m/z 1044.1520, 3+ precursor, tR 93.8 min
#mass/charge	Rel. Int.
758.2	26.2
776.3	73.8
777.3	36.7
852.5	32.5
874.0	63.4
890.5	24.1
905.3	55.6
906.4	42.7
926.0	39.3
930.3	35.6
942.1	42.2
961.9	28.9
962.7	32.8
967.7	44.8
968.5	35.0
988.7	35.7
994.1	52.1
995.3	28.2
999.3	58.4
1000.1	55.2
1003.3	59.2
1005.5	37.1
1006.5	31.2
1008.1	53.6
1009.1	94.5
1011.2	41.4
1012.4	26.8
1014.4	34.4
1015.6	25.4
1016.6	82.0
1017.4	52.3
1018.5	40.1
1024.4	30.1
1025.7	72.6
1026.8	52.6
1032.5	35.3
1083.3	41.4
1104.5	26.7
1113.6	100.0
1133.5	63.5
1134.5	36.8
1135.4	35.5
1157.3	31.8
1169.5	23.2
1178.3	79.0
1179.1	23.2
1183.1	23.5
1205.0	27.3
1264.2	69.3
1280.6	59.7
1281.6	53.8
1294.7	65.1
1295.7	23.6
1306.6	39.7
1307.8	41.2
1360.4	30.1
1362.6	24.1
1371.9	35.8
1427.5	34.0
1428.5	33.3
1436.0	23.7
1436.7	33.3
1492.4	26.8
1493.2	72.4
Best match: DKGLEPSEFEDSVAQAFFDLEN(+0.98)GSQELK (very likely, 90%)
Precursor mass error: +1.3 ppm
Explained intensity: 40%
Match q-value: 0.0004
Neutral mass: 3129.434 Da
Order not shown by the fragments: D1-E5, P6-A16, D19-L20, N22-G23
Peak annotations: y7 at 776.3 | y8 at 905.3 | y10 at 1133.5 | y11 at 1280.6 | y12 at 1427.5 | y23^2 at 1294.7 | b16^2 at 852.5 | b17^2 at 926.0 | b18^2 at 999.3 | b20^2 at 1113.6 | b21^2 at 1178.3 | b23^2 at 1264.2 | b24^2 at 1307.8 | b25^2 at 1371.9 | b26^2 at 1436.0 | b27^2 at 1492.4 | y7-H2O at 758.2 | b25-H2O^2 at 1362.6 | a10 or b20-H2O^2 at 1104.5 | b21-NH3^2 or b21-H2O^2 at 1169.5 | y7 M+1 at 777.3 | y10 M+1 at 1134.5 | y11 M+1 at 1281.6 | y12 M+1 at 1428.5

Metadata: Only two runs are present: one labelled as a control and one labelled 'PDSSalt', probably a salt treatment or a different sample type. The protease used was trypsin. Fragmentation was done with CID. MS2 resolution: low (0.5 m/z tolerance).